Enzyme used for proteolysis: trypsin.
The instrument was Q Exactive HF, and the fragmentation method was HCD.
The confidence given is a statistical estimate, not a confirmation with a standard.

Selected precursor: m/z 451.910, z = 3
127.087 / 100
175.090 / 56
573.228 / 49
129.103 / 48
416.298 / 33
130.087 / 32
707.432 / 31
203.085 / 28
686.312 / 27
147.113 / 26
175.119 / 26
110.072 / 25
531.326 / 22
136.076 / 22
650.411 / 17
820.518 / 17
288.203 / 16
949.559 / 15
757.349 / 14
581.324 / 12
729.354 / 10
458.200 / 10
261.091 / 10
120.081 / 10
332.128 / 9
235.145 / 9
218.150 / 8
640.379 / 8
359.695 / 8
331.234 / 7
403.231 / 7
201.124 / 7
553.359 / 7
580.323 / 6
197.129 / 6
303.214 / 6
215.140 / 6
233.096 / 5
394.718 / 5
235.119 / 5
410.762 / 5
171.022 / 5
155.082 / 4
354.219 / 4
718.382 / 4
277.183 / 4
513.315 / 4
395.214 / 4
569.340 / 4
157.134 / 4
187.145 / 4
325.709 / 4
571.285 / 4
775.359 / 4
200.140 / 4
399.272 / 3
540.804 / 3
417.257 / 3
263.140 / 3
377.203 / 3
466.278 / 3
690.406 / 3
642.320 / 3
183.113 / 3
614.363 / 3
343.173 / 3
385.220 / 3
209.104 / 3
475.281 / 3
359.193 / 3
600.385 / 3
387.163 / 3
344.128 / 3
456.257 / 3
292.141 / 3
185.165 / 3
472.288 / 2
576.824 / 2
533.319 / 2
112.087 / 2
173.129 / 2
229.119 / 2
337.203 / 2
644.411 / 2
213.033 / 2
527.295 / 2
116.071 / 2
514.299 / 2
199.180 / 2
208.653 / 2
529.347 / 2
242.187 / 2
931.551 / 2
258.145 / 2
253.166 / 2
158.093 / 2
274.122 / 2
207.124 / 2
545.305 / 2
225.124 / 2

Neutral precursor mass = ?
By the relation M = (m/z − 1.00728) × 3, M is 1352.708 Da.

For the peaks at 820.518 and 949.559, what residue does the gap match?
The difference is 129.041, which corresponds to glutamate (E), residue mass 129.043.

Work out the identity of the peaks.
  175.119 y1
  288.203 y2
  416.298 y3
  208.653 y3 2+
  553.359 y4
  277.183 y4 2+
  650.411 y5
  325.709 y5 2+
  707.432 y6
  354.219 y6 2+
  820.518 y7
  410.762 y7 2+
  949.559 y8
  475.281 y8 2+
  540.804 y9 2+
  203.085 b2
  274.122 b3
  158.093 y1-NH3
  399.272 y3-NH3
  200.140 y3-NH3 2+
  690.406 y6-NH3
  931.551 y8-H2O
  466.278 y8-H2O 2+
  175.090 a2
  292.141 internal GPH
  332.128 internal AME
  110.072 imm(H)
  112.087 imm(R-NH3)

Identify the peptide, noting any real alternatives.
AMAMELGPHKIR, probability 0.99

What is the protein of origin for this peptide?
Carbonyl reductase [NADPH] 2 (Cbr2, P08074), residues 162 to 173.